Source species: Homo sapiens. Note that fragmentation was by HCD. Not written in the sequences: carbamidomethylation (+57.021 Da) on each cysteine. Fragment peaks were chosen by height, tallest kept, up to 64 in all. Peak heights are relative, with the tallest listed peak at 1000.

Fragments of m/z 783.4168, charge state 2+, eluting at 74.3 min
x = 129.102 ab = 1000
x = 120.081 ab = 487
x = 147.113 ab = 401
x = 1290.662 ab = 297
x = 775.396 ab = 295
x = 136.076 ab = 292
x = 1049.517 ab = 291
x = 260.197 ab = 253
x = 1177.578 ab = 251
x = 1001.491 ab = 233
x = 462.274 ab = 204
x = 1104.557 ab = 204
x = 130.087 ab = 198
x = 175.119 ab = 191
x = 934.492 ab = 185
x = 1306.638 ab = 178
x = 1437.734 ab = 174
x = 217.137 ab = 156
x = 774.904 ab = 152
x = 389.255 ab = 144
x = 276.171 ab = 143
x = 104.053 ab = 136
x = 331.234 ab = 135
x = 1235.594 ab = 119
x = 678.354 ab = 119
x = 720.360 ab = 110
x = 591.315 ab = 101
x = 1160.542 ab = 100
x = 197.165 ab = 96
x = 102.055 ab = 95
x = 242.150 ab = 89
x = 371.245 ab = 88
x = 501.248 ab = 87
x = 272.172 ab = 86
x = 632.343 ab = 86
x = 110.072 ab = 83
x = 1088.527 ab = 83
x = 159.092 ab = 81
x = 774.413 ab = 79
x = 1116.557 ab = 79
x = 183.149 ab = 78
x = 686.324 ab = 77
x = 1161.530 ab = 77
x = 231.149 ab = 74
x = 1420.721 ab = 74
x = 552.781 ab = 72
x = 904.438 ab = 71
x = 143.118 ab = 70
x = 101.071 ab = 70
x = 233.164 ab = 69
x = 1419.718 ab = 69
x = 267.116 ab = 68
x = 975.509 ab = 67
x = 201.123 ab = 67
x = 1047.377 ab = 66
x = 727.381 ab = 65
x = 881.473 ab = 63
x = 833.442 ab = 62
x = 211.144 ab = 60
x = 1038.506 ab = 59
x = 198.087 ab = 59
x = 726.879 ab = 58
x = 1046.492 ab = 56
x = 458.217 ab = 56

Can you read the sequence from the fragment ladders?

Precursor (2+) at m/z 783.4168: neutral mass 1564.819 Da.

With water plus a proton (19.018) as the starting point, the y ladder from the C-terminus reads:
y1 147.113: +128.095 = K
y2 260.197: +113.084 = L/I
y3 331.234: +71.037 = A
y4 462.274: +131.040 = M
y5 591.315: +129.041 = E
y6 720.360: +129.045 = E
y7 833.442: +113.082 = L/I
y8 934.492: +101.050 = T
y9 1049.517: +115.025 = D
y10 1177.578: +128.061 = Q
y11 1290.662: +113.084 = L/I
y12 1437.734: +147.072 = F
Difference between MH+ and the last y ion: 128.09 = K

From the N-terminus, the b series, with one proton (1.007) as its origin:
b2 276.171: +275.164 = a gap that fits F + K (order open)
b3 389.255: +113.084 = L/I
b5 632.343: +243.088 = a gap that fits D + Q, or E + N, or G + W (order open)
b(n) 975.509: +343.166 = an unresolved gap
b(n) 1104.557: +129.048 = E
b(n) 1235.594: +131.037 = M
b(n) 1306.638: +71.044 = A
b(n) 1419.718: +113.080 = L/I
From the last b ion up to MH+ less water: 128.10 = K

With a calculated mass of 1564.817 Da, KFLQDTIEEMALK is the matched peptide. The mass differences alone cannot distinguish L from I.

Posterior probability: 99%
Fragment matches: immonium Q 101.071, immonium E 102.055, immonium M 104.053, immonium F 120.081, y1-H2O 129.102, y1-NH3 130.087, y1 147.113, int LQ 242.150, y2 260.197, b2 276.171, y3 331.234, b3-H2O 371.245, b3 389.255, y4 462.274, b9^2+ 552.781, y5 591.315, b5 632.343, y6 720.360, parent-H2O^2+ 774.413, parent-NH3^2+ 774.904, y7 833.442, y8 934.492, b8 975.509, y9 1049.517, b9 1104.557, y10-NH3 1160.542, y10 1177.578, b10 1235.594, y11 1290.662, b11 1306.638, b12 1419.718, b12 iso1 1420.721, y12 1437.734